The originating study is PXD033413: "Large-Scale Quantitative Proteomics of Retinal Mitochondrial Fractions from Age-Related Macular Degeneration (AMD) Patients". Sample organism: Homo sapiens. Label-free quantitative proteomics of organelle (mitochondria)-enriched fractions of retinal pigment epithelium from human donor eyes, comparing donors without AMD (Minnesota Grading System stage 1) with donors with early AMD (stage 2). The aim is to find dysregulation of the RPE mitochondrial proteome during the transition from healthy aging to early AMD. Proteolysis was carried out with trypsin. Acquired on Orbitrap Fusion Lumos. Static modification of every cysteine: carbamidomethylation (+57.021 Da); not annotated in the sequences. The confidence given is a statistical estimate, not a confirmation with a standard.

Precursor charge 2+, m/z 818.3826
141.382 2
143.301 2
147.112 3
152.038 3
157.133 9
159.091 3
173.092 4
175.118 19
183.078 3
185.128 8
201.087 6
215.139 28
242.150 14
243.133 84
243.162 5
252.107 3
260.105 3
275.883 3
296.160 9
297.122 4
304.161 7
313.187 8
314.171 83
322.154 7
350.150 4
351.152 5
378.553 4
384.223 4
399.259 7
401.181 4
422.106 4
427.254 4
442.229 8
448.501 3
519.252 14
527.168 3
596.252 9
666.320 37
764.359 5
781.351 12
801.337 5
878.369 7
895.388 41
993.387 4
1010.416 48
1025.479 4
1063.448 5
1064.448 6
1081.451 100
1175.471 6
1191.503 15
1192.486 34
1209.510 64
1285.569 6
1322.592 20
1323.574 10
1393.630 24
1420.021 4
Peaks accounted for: 157.133 int. AL-CO; 173.092 int. EA-CO; 175.118 y1; 183.078 int. EA-H2O; 185.128 int. AL; 201.087 int. EA; 215.139 a2; 242.150 int. LQ; 243.133 b2; 296.160 b3-H2O; 304.161 y2; 313.187 int. ALQ; 314.171 b3; 384.223 int. ALQA; 399.259 a4; 401.181 y3-NH3; 427.254 b4; 442.229 int. EALQ; 519.252 y4; 596.252 y10-H2O++; 666.320 y5; 781.351 y6; 878.369 y7-NH3; 895.388 y7; 993.387 y8-NH3; 1010.416 y8; 1063.448 y9-H2O; 1064.448 y9-H2O isotope; 1081.451 y9; 1191.503 y10-H2O; 1192.486 y10-NH3; 1209.510 y10; 1322.592 y11; 1393.630 y12
Suggested sequence: IEALQADNDFTNER, 99%
Modifications: none
Theoretical neutral mass: 1634.7536 Da
Explained intensity: 88%
Bond coverage: 11 of 13
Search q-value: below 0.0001
Measured neutral mass: 1634.751 Da